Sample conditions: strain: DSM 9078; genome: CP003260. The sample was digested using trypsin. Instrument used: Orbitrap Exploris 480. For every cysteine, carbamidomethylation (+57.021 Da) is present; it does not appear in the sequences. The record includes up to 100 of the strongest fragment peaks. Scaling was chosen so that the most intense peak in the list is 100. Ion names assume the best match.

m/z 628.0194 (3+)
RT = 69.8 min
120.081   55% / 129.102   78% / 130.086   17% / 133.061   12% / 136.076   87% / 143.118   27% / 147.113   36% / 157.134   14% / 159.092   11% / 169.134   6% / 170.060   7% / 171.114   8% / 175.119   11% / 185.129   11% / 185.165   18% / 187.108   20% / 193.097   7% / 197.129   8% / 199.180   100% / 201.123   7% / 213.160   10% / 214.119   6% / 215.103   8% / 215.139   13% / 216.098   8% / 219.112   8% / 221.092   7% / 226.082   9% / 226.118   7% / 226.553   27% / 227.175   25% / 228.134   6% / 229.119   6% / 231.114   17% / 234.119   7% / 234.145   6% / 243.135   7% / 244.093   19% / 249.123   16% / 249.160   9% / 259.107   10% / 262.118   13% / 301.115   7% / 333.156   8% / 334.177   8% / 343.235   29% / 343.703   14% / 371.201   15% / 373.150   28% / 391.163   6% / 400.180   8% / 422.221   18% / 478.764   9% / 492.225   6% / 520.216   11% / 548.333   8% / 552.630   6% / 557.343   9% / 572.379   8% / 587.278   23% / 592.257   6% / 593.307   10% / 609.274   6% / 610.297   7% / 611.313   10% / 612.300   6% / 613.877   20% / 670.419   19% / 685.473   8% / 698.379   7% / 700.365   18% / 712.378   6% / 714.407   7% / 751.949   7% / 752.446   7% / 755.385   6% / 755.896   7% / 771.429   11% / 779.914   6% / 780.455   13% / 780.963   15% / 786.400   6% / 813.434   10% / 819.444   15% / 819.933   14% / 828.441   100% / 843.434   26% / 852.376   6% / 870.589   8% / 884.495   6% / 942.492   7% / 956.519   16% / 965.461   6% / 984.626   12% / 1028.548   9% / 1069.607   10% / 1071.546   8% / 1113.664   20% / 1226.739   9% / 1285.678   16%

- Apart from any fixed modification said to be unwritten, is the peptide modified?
  Nope.

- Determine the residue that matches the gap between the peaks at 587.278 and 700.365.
  Taking the difference yields 113.087, in agreement with leucine or isoleucine (L/I), residue mass 113.084.

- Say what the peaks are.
  828.44: y14(2+) | 199.18: a2 | 136.08: immonium Y | 129.10: y1-H2O | 147.11: y1 | 227.18: b2 | 587.28: y5 | 700.37: y6 | 130.09: y1-NH3 | 819.44: y14-H2O(2+) | 371.20: y3 | 819.93: y14-NH3(2+) | 813.43: y7 | 1069.61: b9 | 698.38: y12(2+) | 942.49: y8 | 552.63: y14(3+) | 779.91: y13(2+) | 234.15: y2

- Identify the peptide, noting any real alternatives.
  LIPYRSPLELLSEHSK (99%)